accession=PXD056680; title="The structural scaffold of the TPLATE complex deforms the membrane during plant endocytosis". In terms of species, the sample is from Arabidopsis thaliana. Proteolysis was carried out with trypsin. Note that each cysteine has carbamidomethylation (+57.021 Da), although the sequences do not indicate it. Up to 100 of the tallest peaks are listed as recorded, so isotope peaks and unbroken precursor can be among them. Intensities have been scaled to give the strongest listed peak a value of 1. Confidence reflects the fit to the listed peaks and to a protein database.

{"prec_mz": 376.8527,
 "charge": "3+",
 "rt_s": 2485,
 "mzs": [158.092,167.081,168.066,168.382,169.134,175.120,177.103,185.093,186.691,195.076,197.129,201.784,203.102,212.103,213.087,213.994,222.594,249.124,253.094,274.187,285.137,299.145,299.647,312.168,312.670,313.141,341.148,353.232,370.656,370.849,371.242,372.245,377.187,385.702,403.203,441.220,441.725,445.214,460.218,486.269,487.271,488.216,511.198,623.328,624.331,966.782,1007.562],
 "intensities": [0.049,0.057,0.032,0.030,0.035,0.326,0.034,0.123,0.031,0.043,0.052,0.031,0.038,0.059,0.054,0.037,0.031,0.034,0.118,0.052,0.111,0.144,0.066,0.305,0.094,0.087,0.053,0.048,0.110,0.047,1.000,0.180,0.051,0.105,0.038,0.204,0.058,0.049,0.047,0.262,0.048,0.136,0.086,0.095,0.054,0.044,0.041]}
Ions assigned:
m/z 158.092: y_1-17
m/z 169.134: int(PV-28)
m/z 175.120: y_1
m/z 197.129: int(PV)
m/z 212.103: b_2-18
m/z 213.087: b_2-17
m/z 253.094: int(HD)
m/z 274.187: y_2
m/z 285.137: int(FH)
m/z 312.168: y_5(2+)
m/z 312.670: y_5(2+) M+1
m/z 313.141: b_5-18(2+)
m/z 341.148: b_3-18
m/z 353.232: y_3-18
m/z 370.656: b_6-18(2+)
m/z 370.849: parent-18(3+)
m/z 371.242: y_3
m/z 372.245: y_3 M+1
m/z 385.702: y_6(2+)
m/z 441.220: y_7-18(2+)
m/z 441.725: y_7-18(2+) M+1
m/z 486.269: y_4
m/z 487.271: y_4 M+1
m/z 488.216: b_4-18
m/z 623.328: y_5
m/z 624.331: y_5 M+1
Proposed peptides:
1) QTEFHDPVR: confident, 99%
Calculated mass: 1127.5360 Da
Mass error: +0.3 ppm
Share of listed intensity explained: 78%
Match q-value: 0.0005
Neutral mass: 1127.536 Da
Residues whose order the peaks leave open: Q1-E3